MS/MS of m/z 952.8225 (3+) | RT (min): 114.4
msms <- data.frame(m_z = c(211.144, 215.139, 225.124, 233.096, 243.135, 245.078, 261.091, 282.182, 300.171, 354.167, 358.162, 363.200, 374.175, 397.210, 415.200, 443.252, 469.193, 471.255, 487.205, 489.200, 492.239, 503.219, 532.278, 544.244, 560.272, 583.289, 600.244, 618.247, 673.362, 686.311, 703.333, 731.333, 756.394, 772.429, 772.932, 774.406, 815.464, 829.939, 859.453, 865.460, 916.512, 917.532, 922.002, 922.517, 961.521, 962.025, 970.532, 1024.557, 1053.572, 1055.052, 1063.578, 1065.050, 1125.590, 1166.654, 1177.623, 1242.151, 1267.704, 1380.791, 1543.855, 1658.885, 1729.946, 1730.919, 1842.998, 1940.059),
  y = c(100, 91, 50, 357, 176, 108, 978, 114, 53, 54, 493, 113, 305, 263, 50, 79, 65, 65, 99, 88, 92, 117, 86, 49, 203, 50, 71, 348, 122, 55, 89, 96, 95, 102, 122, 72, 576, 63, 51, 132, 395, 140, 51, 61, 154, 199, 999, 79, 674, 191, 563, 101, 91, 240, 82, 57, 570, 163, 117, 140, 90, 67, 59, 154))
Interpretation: MELEDIWPLADYITLHTPLIESTR
Posterior probability: 99%
Modifications: none; Intensity explained: 88%; Backbone bonds with an ion: 18 of 23; Measured neutral mass: 2855.446 Da
What each peak is: 211.144 internal PL, 215.139 internal IT, 225.124 internal EL-H2O, 233.096 a2, 243.135 internal EL, 245.078 internal ED, 261.091 b2, 282.182 internal PLA, 300.171 internal IW, 358.162 internal LED, 363.200 y3, 374.175 b3, 397.210 internal PLAD, 415.200 internal DIW, 443.252 internal LIES, 487.205 internal ELED, 492.239 y4, 503.219 b4, 544.244 internal EDIW, 560.272 internal PLADY, 618.247 b5, 673.362 internal PLADYI, 703.333 a6, 731.333 b6, 772.429 y13++, 772.932 y13++ iso1, 815.464 y7, 829.939 y14++, 865.460 y15++, 916.512 y8, 922.002 y16++, 961.521 y17-H2O++, 962.025 y17-NH3++, 970.532 y17++, 1053.572 y9, 1055.052 y18-NH3++, 1063.578 y18++, 1166.654 y10, 1177.623 y20++, 1242.151 y21++, 1267.704 y11, 1380.791 y12, 1543.855 y13, 1658.885 y14, 1842.998 y16, 1940.059 y17

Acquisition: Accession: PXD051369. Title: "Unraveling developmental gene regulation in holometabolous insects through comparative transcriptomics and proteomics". Material from Bombyx mori was analysed. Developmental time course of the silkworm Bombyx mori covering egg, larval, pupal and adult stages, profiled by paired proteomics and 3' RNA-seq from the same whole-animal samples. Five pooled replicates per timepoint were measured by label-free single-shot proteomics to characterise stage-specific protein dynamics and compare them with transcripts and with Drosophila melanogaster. Recorded for this sample: material: whole animal; time: pupa, day 3 post-pupation; stage: pupa. Protease for the digest: trypsin. Which instrument and fragmentation? Orbitrap Exploris 480 and HCD.